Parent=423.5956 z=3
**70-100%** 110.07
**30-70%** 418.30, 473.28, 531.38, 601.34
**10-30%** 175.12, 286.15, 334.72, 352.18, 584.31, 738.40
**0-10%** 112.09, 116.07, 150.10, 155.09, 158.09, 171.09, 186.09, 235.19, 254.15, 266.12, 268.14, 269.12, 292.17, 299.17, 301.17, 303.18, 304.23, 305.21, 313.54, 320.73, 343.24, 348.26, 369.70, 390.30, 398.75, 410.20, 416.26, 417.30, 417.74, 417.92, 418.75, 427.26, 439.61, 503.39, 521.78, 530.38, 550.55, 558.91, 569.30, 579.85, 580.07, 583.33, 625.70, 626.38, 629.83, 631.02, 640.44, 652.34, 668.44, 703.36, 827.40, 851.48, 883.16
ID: (+304.21)-HLLQGLQR (leaning) / (+304.21)-LHLQGLQR (doubtful)
These differ by one swap of neighbours.
Labelled peaks, assuming the first: y1 175.12 | y2 303.18 | y3 416.26 | y4 473.28 | y5 601.34 | y5²⁺ 301.17 | b3 668.44 | b3²⁺ 334.72 | b4²⁺ 398.75 | b5²⁺ 427.26 | y1-NH3 158.09 | y2-NH3 286.15 | y5-NH3 584.31 | b5-NH3²⁺ 418.75 | a3 640.44 | p-NH3³⁺ 417.92 | internal-QG 186.09 | internal-LQG 299.17 | Imm-H 110.07 | Imm-R-NH3 112.09 | intact tag 305.21

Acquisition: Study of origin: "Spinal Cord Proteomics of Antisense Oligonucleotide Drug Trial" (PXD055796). Biological source: Homo sapiens. Sample conditions: run type: fraction series; material: spinal cord tissue; extract: high-pH reversed-phase peptide fraction; fraction: 06. Proteolysis was carried out with trypsin. Instrument: Orbitrap Astral (fragmentation by HCD).